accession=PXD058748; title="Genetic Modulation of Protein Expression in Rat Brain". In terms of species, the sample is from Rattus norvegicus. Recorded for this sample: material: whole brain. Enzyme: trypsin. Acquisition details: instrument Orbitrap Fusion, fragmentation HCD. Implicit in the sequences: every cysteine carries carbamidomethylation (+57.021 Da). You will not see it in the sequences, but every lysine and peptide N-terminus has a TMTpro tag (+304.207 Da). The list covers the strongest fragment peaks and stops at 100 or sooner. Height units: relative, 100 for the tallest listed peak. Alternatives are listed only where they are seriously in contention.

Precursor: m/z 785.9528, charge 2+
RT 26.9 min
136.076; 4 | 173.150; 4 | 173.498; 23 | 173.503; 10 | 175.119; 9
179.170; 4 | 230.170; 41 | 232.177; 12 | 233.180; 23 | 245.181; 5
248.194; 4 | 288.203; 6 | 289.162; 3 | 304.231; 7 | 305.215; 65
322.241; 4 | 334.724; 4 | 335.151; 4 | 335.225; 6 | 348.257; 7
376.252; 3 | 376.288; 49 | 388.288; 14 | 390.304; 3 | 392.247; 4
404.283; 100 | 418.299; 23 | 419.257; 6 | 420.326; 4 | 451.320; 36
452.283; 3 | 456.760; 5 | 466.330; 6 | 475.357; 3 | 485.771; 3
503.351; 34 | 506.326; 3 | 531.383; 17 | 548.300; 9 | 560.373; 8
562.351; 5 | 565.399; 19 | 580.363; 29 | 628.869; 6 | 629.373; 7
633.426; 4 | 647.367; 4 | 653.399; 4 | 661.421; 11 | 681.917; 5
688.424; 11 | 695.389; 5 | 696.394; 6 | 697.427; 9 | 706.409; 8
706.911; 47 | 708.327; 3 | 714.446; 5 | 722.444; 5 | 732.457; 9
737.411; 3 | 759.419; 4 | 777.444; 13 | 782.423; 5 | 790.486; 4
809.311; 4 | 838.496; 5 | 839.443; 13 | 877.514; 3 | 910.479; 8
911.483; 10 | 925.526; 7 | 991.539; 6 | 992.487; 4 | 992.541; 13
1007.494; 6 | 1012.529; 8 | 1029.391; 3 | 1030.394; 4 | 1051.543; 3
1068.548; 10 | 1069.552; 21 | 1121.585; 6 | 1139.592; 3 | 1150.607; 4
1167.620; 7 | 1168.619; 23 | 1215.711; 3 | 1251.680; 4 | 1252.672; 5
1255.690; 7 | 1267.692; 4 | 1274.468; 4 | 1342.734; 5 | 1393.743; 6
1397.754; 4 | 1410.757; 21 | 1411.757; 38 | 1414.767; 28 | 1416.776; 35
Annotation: 305.215: whole tag | 376.288: a1 | 404.283: b1 | 451.320: y1 | 475.357: a2 | 503.351: b2 | 560.373: b3 | 562.351: y2-H2O | 580.363: y2 | 633.426: a4 | 661.421: b4 | 695.389: y3 | 714.446: b5-H2O | 732.457: b5 | 777.444: prec-NH3 2+ | 782.423: y4 | 839.443: y5 | 910.479: y6 | 991.539: b8 | 1068.548: y8 | 1167.620: y9
Candidate: VVGTAGSDEK
Match probability: 99%
Molecular formula: C55[13C]14H117N13[15N]4O23; Calculated mass: 1569.8859 Da; Precursor mass error: +3.3 ppm; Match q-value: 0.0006; Precursor neutral mass: 1569.891 Da